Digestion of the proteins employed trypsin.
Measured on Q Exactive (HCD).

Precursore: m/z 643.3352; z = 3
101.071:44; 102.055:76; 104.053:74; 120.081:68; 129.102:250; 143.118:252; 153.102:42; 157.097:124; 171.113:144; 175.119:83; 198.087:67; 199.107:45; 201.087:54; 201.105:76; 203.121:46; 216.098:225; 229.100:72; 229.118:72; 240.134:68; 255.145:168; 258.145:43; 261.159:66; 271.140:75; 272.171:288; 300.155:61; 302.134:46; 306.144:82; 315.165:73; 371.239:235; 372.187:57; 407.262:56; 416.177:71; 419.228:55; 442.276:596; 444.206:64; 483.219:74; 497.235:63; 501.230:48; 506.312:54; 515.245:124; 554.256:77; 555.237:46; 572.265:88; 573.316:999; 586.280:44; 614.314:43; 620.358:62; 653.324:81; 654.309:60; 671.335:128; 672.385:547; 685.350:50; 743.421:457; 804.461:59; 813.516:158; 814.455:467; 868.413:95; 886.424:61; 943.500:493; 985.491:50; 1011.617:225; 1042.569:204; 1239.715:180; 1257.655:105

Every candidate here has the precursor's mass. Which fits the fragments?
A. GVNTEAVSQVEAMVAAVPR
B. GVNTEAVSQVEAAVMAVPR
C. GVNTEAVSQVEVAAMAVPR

B
Looking at matched b and y ions, we get 17 for A, 19 for B and 17 for C.

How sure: 99%
Peak identities: 101.07 [Imm-Q], 102.06 [Imm-E], 104.05 [Imm-M], 129.10 [a2], 143.12 [int AV-CO], 157.10 [b2], 171.11 [int AV], 175.12 [y1], 198.09 [int NT-H2O], 201.09 [int EA], 216.10 [int NT], 229.12 [int VE], 240.13 [int AVS-H2O], 255.15 [y2-NH3], 258.15 [int AVS], 271.14 [b3], 272.17 [y2], 300.16 [int EAV], 302.13 [int TEA], 315.17 [int VNT], 371.24 [y3], 372.19 [b4], 416.18 [int NTEA], 442.28 [y4], 444.21 [int VNTE], 483.22 [b5-H2O], 501.23 [b5], 554.26 [b6-H2O], 555.24 [b6-NH3], 572.27 [b6], 573.32 [y5], 653.32 [b7-H2O], 654.31 [b7-NH3], 671.34 [b7], 672.39 [y6], 743.42 [y7], 814.46 [y8], 868.41 [b9-H2O], 886.42 [b9], 943.50 [y9], 985.49 [b10], 1042.57 [y10], 1257.66 [y12]